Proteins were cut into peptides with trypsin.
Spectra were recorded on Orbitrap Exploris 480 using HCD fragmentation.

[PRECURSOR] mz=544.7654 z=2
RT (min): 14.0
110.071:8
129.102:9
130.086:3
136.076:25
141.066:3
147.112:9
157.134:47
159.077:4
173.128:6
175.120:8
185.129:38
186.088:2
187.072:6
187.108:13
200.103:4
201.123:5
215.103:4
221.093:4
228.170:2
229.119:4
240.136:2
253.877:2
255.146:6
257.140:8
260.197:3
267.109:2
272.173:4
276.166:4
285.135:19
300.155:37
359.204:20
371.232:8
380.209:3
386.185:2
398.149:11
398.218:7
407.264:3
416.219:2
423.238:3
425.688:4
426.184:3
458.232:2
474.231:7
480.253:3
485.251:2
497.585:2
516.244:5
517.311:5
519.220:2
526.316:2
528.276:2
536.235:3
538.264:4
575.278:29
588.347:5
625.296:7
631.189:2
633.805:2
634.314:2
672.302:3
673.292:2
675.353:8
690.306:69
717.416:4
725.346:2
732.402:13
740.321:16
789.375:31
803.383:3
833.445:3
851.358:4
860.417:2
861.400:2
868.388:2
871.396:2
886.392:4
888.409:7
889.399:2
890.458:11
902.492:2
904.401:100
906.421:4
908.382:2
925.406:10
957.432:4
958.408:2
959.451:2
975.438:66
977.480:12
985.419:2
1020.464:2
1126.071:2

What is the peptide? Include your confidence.
IADVDTDSPR
Reliability: near certain
Runners-up: -

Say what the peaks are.
157.13	a2
159.08	int AD-CO
175.12	y1
185.13	b2
187.07	int AD
187.11	int DV-CO
215.10	int DV
255.15	y2-NH3
272.17	y2
300.16	b3
359.20	y3
386.19	y7-H2O 2+
474.23	y4
575.28	y5
690.31	y6
789.38	y7
886.39	y8-H2O
904.40	y8
957.43	y9-H2O
958.41	y9-NH3
975.44	y9

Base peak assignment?
m/z 904.401 is y8: the last 8 residues (DVDTDSPR), charge 1+.

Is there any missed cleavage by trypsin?
Count: 0.

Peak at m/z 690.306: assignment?
m/z 690.306 is due to y6, that is, the last 6 residues (DTDSPR), charge 1+.

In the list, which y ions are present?
y1, y2, y3, y4, y5, y6, y7, y8 and y9.